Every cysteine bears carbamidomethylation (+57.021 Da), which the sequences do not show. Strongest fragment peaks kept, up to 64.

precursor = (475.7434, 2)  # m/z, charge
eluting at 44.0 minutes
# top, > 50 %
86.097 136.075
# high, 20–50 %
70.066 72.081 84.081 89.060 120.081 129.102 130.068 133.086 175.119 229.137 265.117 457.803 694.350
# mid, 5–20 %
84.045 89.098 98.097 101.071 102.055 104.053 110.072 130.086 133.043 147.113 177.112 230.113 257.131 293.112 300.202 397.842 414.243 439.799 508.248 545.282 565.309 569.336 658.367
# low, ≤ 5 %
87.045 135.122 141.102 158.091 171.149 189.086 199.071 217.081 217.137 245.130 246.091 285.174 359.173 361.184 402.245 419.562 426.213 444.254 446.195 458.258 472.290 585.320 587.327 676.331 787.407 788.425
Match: YEIMNFK(+6)
Reliability: likely, 80%
Other contenders: something unlisted (long shot, 20%)
Neutral mass: 949.472 Da
Peak annotations: {"84.045": "imm E-H2O", "86.097": "imm L/I", "102.055": "imm E", "104.053": "imm M", "120.081": "imm F", "135.122": "y1-H2O", "136.075": "imm Y", "265.117": "a2", "293.112": "b2", "300.202": "y2", "359.173": "int(IMN)", "414.243": "y3", "545.282": "y4", "658.367": "y5", "787.407": "y6"}

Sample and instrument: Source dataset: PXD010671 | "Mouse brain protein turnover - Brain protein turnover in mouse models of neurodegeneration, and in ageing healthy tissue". Species: Mus musculus. Experimental condition: medium: heavy lysine (13C6-lysine) diet. Proteolysis was carried out with trypsin. Instrument: Q Exactive (fragmentation by HCD).